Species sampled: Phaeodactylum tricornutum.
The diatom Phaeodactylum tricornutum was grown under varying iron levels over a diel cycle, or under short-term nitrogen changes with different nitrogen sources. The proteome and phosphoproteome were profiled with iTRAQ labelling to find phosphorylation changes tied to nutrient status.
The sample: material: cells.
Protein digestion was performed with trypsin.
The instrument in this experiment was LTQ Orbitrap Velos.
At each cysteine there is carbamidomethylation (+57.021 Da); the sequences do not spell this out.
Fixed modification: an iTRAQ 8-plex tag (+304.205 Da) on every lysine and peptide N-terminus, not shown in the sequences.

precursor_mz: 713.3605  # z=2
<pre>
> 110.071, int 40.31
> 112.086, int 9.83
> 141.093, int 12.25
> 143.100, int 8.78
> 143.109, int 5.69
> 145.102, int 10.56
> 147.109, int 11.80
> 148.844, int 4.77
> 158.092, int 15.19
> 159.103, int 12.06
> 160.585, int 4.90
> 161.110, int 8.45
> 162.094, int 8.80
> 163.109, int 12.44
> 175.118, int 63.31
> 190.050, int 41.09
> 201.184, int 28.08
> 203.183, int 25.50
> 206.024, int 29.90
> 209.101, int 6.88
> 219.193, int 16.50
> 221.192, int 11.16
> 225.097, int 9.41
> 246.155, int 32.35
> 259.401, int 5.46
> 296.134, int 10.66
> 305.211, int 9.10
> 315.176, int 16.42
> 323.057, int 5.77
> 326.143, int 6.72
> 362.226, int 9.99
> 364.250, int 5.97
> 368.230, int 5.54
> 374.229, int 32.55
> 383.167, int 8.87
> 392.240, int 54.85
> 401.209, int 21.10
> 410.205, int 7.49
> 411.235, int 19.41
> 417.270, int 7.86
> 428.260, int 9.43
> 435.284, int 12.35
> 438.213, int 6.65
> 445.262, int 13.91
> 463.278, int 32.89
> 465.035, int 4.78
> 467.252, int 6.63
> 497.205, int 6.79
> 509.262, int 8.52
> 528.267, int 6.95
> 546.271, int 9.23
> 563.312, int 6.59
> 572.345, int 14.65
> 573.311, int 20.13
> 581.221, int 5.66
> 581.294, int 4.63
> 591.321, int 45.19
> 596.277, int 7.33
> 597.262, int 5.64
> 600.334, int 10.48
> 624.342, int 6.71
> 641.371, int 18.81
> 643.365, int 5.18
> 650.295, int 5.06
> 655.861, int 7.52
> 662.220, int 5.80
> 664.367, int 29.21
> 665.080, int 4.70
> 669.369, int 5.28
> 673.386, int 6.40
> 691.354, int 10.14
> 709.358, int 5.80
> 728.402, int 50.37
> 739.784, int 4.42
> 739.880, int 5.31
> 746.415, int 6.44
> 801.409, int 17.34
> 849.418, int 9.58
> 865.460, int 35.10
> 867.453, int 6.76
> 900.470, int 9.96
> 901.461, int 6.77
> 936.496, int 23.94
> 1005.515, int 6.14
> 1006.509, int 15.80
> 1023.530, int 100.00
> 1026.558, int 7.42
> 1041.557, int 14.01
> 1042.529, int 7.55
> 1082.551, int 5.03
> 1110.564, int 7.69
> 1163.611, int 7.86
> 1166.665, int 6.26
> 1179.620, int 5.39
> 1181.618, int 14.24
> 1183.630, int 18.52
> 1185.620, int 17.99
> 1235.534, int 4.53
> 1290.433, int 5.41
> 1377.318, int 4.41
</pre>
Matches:
- SAHSGGVLS[Phospho]AR | near certain, 99%
PTMs: phosphorylation on S9 | Calculated monoisotopic mass: 1424.7080 Da | Precursor error: -1.1 ppm | Explained intensity: 39% | Bond coverage: 7 of 10 | Protein's organism: Phaeodactylum tricornutum | Residues the ladder does not order: S4-G6, L8-S9
Labelled peaks: immonium H at 110.07; immonium R-NH3 at 112.09; y1-NH3 at 158.09; y1 at 175.12; y2 at 246.16; internal AHS at 296.13; whole tag at 305.21; y3-H3PO4 at 315.18; a1 at 364.25; b1 at 392.24; b6++ at 401.21; y4-H3PO4 at 428.26; a2 at 435.28; b2-H2O at 445.26; b2 at 463.28; a3 at 572.35; b3 at 600.33; y7-H3PO4 at 641.37; precursor-H3PO4++ at 664.37; b4-H2O at 669.37; y8-H3PO4 at 728.40; b6 at 801.41; y9-H3PO4 at 865.46; b7 at 900.47; y10-H3PO4 at 936.50